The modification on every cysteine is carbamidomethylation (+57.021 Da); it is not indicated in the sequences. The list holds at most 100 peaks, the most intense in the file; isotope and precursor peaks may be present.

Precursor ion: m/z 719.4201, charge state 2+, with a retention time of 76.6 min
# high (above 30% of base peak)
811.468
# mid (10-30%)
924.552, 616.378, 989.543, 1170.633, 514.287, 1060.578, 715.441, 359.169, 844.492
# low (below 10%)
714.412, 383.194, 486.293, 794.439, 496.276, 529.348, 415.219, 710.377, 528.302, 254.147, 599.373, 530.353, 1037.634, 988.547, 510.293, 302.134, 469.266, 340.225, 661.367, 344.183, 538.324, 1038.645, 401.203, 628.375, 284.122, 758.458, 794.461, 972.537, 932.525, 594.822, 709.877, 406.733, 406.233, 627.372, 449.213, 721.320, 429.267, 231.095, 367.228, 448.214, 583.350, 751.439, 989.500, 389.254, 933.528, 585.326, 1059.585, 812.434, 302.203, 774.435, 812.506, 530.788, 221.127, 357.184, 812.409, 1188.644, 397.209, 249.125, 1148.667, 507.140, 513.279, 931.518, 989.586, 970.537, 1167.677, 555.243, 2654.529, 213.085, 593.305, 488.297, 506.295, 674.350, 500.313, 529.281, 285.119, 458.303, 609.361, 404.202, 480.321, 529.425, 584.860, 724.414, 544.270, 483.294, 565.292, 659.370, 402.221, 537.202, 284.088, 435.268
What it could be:
#1 VATEILPPVETLR, probable
Calculated monoisotopic mass: 1436.8239 Da
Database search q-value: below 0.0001
Protein's organism: Schizosaccharomyces pombe
Stretches of unproven order: V1-E4, P8-E10, T11-R13
Ions assigned:
ion	m/z
b(3)-H2O	254.147
int(ATE-H2O)	284.122
int(ATE)	302.134
int(TEI)	344.183
b(4)-H2O	383.194
y(3)	389.254
b(4)	401.203
y(7)(2+)	406.233
y(7)(2+) isotope	406.733
int(ATEI)	415.219
a(5)	486.293
b(5)-H2O	496.276
b(5)	514.287
a(6)	599.373
b(6)-H2O	609.361
b(6)	627.372
y(12)-NH3(2+)	661.367
y(6)	714.412
b(7)	724.414
y(7)-NH3	794.439
y(7)	811.468
y(8)	924.552
y(9)	1037.634
y(9) isotope	1038.645
y(10)-H2O	1148.667

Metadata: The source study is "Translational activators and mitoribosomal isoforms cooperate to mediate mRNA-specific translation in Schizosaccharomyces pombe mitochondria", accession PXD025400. Taxonomy: Schizosaccharomyces pombe 927. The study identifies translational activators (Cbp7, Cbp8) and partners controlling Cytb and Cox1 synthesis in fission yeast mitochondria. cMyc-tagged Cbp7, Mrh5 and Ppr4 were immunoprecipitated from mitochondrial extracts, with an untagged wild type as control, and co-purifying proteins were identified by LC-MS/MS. Recorded for this sample: material: mitochondria; extract: anti-cMyc immunoprecipitate. Protein digestion was performed with trypsin. MS instrument: timsTOF Pro.